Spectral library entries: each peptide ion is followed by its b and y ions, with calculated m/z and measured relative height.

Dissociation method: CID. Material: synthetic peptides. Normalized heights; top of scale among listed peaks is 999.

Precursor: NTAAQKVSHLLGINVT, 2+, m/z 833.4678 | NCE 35
287.135 (23) [b3]; 333.177 (31) [y3]; 358.172 (29) [b4]; 446.261 (8) [y4]
469.246 (19) [b9++]; 477.274 (3) [y9++]; 486.231 (30) [b5]; 503.282 (28) [y5]
525.788 (13) [b10++]; 526.809 (2) [y10++]; 582.330 (36) [b11++]; 610.841 (97) [b12++]
614.326 (21) [b6]; 616.366 (54) [y6]; 667.383 (536) [b13++]; 690.404 (34) [y13++]
713.394 (73) [b7]; 724.404 (399) [b14++]; 725.922 (46) [y14++]; 729.451 (47) [y7]
773.939 (999) [b15++]; 776.446 (28) [y15++]; 800.426 (47) [b8]; 866.509 (41) [y8]
937.485 (68) [b9]; 953.541 (59) [y9]; 1050.569 (127) [b10]; 1052.610 (50) [y10]
1163.653 (348) [b11]; 1180.705 (33) [y11]; 1220.675 (49) [b12]; 1308.763 (19) [y12]
1333.759 (322) [b13]; 1379.801 (32) [y13]; 1447.802 (2) [b14]; 1450.838 (8) [y14]

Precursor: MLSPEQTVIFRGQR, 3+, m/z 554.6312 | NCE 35
175.119 (1) [y1]; 245.132 (71) [b2]; 303.178 (1) [y2]; 332.164 (39) [b3]
332.188 (39) [y5++]; 360.199 (2) [y3]; 388.730 (3) [y6++]; 429.217 (1) [b4]
438.264 (8) [y7++]; 488.788 (7) [y8++]; 516.300 (3) [y4]; 552.817 (3) [y9++]
617.339 (9) [y10++]; 663.369 (1) [y5]; 665.865 (368) [y11++]; 680.358 (2) [b12++]
686.318 (3) [b6]; 709.381 (999) [y12++]; 744.387 (1) [b13++]; 765.923 (150) [y13++]
776.453 (4) [y6]; 787.365 (1) [b7]; 875.521 (1) [y7]; 886.434 (1) [b8]
976.569 (1) [y8]; 999.518 (1) [b9]; 1146.586 (1) [b10]

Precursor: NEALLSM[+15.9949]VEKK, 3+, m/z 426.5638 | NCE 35
138.108 (3) [y2++]; 147.113 (34) [y1]; 244.093 (115) [b2]; 252.163 (14) [y4++]
275.208 (54) [y2]; 315.130 (45) [b3]; 325.681 (32) [y5++]; 369.197 (88) [y6++]
404.250 (82) [y3]; 425.739 (3) [y7++]; 482.281 (241) [y8++]; 503.319 (20) [y4]
517.799 (999) [y9++]; 541.298 (200) [b5]; 566.289 (35) [b10++]; 582.321 (191) [y10++]
628.330 (8) [b6]; 650.354 (9) [y5]; 737.386 (17) [y6]; 775.365 (3) [b7]
850.470 (1) [y7]; 874.434 (7) [b8]; 1003.477 (1) [b9]; 1131.571 (1) [b10]

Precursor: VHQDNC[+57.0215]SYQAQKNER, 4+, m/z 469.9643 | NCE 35
175.119 (4) [y1]; 209.606 (2) [y3++]; 225.458 (1) [y5+++]; 237.135 (21) [b2]
240.614 (4) [b4++]; 249.137 (2) [y6+++]; 273.653 (11) [y4++]; 291.823 (8) [y7+++]
297.635 (142) [b5++]; 304.162 (3) [y2]; 337.683 (10) [y5++]; 346.177 (41) [y8+++]
365.193 (14) [b3]; 373.201 (55) [y6++]; 377.650 (265) [b6++]; 418.204 (15) [y3]
421.167 (88) [b7++]; 428.531 (174) [y10+++]; 437.230 (170) [y7++]; 480.220 (36) [b4]
502.698 (17) [b8++]; 504.888 (11) [y12+++]; 518.762 (484) [y8++]; 525.232 (2) [b13+++]
546.299 (4) [y4]; 547.574 (34) [y13+++]; 562.278 (999) [y9++]; 566.727 (9) [b9++]
568.246 (11) [b14+++]; 593.261 (14) [y14+++]; 594.263 (64) [b5]; 602.246 (6) [b10++]
642.294 (223) [y10++]; 666.275 (5) [b11++]; 674.358 (1) [y5]; 699.315 (1) [y11++]
745.395 (1) [y6]; 754.294 (11) [b6]; 841.326 (3) [b7]; 873.454 (1) [y7]
889.387 (1) [y14++]

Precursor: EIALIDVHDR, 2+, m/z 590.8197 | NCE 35
175.119 (38) [y1]; 243.134 (80) [b2]; 290.146 (91) [y2]; 314.171 (175) [b3]
321.154 (5) [y5++]; 377.696 (74) [y6++]; 427.205 (455) [y3]; 427.255 (455) [b4]
434.238 (123) [y7++]; 469.756 (642) [y8++]; 526.273 (332) [y4]; 526.298 (332) [y9++]
540.339 (111) [b5]; 641.300 (999) [y5]; 655.366 (66) [b6]; 754.384 (939) [y6]
754.435 (939) [b7]; 867.468 (282) [y7]; 891.493 (65) [b8]; 938.505 (392) [y8]
1006.520 (87) [b9]; 1051.589 (2) [y9]

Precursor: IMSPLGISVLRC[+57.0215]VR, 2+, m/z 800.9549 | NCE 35
245.132 (26) [b2]; 274.187 (31) [y2]; 332.164 (30) [b3]; 429.217 (29) [b4]
434.218 (113) [y3]; 445.255 (27) [y7++]; 530.308 (76) [y9++]; 542.301 (54) [b5]
584.350 (21) [b11++]; 586.850 (51) [y10++]; 590.319 (55) [y4]; 599.322 (71) [b6]
635.377 (390) [y11++]; 678.893 (333) [y12++]; 703.403 (43) [y5]; 712.406 (52) [b7]
744.413 (999) [y13++]; 802.472 (1) [y6]; 889.504 (72) [y7]; 898.507 (17) [b9]
1002.588 (49) [y8]; 1011.591 (13) [b10]; 1059.609 (57) [y9]; 1167.692 (70) [b11]
1172.693 (12) [y10]; 1269.746 (37) [y11]; 1327.723 (54) [b12]; 1356.778 (31) [y12]
1426.791 (238) [b13]